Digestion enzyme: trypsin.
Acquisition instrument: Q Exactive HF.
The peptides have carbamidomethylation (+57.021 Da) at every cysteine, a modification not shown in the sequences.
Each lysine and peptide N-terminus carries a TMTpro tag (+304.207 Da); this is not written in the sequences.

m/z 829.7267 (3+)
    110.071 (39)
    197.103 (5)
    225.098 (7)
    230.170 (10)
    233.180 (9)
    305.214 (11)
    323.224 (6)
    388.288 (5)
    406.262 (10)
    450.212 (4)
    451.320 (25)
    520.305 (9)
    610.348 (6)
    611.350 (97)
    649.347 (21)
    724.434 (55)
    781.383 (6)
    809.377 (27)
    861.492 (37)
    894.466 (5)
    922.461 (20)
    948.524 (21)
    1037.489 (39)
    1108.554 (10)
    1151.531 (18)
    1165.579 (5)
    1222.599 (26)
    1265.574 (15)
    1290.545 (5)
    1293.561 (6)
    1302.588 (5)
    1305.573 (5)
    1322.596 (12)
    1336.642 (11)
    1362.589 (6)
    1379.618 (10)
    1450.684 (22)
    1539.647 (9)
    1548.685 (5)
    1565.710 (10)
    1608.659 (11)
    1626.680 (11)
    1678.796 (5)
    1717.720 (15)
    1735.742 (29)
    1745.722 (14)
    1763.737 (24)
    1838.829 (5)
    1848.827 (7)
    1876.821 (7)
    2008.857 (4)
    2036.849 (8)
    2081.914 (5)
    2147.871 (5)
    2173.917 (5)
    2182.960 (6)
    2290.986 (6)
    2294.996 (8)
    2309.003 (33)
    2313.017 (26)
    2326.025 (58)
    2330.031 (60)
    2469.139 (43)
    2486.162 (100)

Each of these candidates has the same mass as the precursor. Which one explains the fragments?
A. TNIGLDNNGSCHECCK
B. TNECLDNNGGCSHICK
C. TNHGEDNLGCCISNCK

Option B: TNECLDNNGGCSHICK. Matched fragment ions of the b and y series: 9 for A, 29 for B and 8 for C.

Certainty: confident
Assigned peaks:
| m/z | ion |
|---|---|
| 110.071 | H immonium |
| 197.103 | SH-CO internal |
| 225.098 | SH internal |
| 305.214 | intact tag |
| 406.262 | b1 |
| 451.320 | y1 |
| 520.305 | b2 |
| 611.350 | y2 |
| 649.347 | b3 |
| 724.434 | y3 |
| 781.383 | a4 |
| 809.377 | b4 |
| 861.492 | y4 |
| 894.466 | a5 |
| 922.461 | b5 |
| 948.524 | y5 |
| 1037.489 | b6 |
| 1108.554 | y6 |
| 1151.531 | b7 |
| 1165.579 | y7 |
| 1222.599 | y8 |
| 1265.574 | b8 |
| 1305.573 | b9-NH3 |
| 1322.596 | b9 |
| 1336.642 | y9 |
| 1362.589 | b10-NH3 |
| 1379.618 | b10 |
| 1450.684 | y10 |
| 1539.647 | b11 |
| 1548.685 | y11-NH3 |
| 1565.710 | y11 |
| 1608.659 | b12-H2O |
| 1626.680 | b12 |
| 1678.796 | y12 |
| 1735.742 | a13 |
| 1745.722 | b13-H2O |
| 1763.737 | b13 |
| 1838.829 | y13 |
| 1848.827 | a14 |
| 1876.821 | b14 |
| 2008.857 | a15 |
| 2036.849 | b15 |
| 2081.914 | y15 |